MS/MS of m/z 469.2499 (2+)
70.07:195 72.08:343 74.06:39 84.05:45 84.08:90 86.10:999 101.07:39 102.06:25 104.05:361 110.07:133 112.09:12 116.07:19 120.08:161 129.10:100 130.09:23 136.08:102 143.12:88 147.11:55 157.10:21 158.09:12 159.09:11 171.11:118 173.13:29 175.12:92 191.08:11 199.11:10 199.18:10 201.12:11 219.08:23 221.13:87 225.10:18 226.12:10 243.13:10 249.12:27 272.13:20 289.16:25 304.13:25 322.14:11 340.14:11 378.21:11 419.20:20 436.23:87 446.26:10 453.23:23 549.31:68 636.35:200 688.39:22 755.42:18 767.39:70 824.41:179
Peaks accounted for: 86.10 [imm. L/I] | 104.05 [imm. M] | 636.35 [y_5] | 824.41 [y_7] | 120.08 [imm. F] | 171.11 [b_2] | 175.12 [y_1] | 143.12 [a_2] | 436.23 [y_3] | 767.39 [y_6] | 549.31 [y_4] | 173.13 [internal SL-28] | 289.16 [y_2] | 219.08 [internal MS] | 419.20 [y_3-17] | 272.13 [y_2-17] | 112.09 [imm. R-17] | 158.09 [y_1-17] | 191.08 [internal MS-28] | 201.12 [internal SL]
ID: LGMSLFNR [0.99]
Formula: C41H68N12O11S; Calculated mass: 936.4851 Da; Precursor mass error: +0.1 ppm; Intensity explained: 63%; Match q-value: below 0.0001; From protein: arsenite-transporting ATPase (agmR, Q1D068); Species: Myxococcus xanthus

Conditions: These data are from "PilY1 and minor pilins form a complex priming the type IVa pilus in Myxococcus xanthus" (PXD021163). This one is from Myxococcus xanthus DK 1622. The study asks how PilY1 and four minor pilins contribute to type IVa pilus extension in Myxococcus xanthus. Label-free proteomics was used on whole-cell extracts of cells grown on CTT agar and on pull-downs of tagged PilY1.3 or PilW3 against tagged GFP controls, to find interaction partners within the pilus machine. Recorded for this sample: strain: DK1622 derivative. The peptides result from digestion with trypsin. Note that the instrument was Q Exactive.